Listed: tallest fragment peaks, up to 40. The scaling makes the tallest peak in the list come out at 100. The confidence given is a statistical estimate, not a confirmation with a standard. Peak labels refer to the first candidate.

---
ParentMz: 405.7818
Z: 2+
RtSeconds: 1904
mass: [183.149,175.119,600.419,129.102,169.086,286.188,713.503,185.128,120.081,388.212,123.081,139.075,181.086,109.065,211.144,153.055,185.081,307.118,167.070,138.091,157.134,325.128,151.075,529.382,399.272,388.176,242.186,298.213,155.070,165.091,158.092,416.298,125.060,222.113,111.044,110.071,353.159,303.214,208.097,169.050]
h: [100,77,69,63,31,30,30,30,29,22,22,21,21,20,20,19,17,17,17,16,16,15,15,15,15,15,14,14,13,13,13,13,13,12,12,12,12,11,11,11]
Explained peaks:
int(IA-CO): 157.134
y1-NH3: 158.092
y1: 175.119
a2: 183.149
int(IA): 185.128
b2: 211.144
int(LK): 242.186
y2-NH3: 286.188
int(IAL): 298.213
y2: 303.214
y3-NH3: 399.272
y3: 416.298
y4: 529.382
y5: 600.419
y6: 713.503
Proposed peptides:
1) PIALLKR - 99%
Formula: C38H71N11O8
Precursor mass error: +0.4 ppm
Share of listed intensity explained: 50%
Bond coverage: 6 of 6
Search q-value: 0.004
Protein match: Transferrin-like domain-containing protein (O3P69_000894, A0AAW0UVA1)
Protein's organism: Scylla paramamosain
Termini: one end was not made by the enzyme

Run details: The sample was obtained from Scylla paramamosain. Enzyme used for proteolysis: trypsin. Data were collected with HCD fragmentation on Orbitrap Fusion Lumos.